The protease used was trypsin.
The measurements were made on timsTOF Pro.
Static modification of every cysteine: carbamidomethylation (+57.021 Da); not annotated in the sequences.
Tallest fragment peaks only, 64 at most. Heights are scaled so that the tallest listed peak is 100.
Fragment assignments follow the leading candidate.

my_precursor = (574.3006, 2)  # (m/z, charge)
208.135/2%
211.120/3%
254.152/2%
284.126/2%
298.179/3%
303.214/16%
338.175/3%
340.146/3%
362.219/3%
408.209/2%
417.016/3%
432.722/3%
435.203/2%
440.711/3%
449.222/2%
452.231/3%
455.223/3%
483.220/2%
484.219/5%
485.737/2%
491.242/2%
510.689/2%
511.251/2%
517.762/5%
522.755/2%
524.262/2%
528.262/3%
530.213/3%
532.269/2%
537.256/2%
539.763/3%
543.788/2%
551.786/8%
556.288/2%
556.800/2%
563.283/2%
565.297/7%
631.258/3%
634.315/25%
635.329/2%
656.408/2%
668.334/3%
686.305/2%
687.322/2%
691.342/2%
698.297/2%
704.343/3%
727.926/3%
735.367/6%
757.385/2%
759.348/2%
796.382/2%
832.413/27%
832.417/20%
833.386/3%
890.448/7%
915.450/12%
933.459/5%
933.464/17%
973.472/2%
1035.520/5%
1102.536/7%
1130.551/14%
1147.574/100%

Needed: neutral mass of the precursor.
The neutral mass is 1146.587 Da, from (m/z − 1.00728) × 2.

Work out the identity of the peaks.
303.214 is y2 | 634.315 is y5 | 735.367 is y6 | 832.417 is y7 | 933.464 is y8 | 517.762 is y9²⁺ | 973.472 is b9 | 915.450 is y8-H2O | 298.179 is b3-H2O | 565.297 is prec-H2O²⁺ | 530.213 is int. PTTDD

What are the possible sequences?
1. LTTPTTDDKR 99%

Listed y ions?
y2, y5, y6, y7, y8 and y9.